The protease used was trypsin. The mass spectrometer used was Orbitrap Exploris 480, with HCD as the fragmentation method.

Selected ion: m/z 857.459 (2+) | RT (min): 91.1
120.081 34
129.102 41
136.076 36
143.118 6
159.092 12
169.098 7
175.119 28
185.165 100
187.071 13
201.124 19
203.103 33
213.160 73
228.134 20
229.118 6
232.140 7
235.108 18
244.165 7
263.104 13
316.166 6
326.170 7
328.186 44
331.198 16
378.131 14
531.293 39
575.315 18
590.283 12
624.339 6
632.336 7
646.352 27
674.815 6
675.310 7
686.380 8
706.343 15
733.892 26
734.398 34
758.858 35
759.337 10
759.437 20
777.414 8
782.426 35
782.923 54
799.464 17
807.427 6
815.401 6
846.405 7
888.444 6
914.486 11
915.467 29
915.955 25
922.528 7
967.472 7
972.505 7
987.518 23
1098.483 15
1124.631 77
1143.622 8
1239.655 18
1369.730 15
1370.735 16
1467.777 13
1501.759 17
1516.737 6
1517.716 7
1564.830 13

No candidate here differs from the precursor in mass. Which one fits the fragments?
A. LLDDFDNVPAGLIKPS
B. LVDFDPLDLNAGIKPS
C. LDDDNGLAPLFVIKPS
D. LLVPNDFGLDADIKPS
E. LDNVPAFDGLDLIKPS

Selected: B, LVDFDPLDLNAGIKPS. b and y ions with a match: 2 for A, 11 for B, 3 for C, 3 for D and 4 for E.

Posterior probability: 99%
Fragment ions: {"a(2)": 185.165, "y(11)": 1124.631, "b(2)": 213.160, "b(3)": 328.186, "y(8)-NH3": 782.426, "F immonium": 120.081, "y(2)": 203.103, "y(12)": 1239.655, "y(14)": 1501.759, "y(8)": 799.464, "y(3)": 331.198, "DFD internal": 378.131, "b(5)": 590.283, "y(9)": 914.486, "y(7)": 686.380, "DPL internal": 326.170, "PLDLNA internal": 624.339}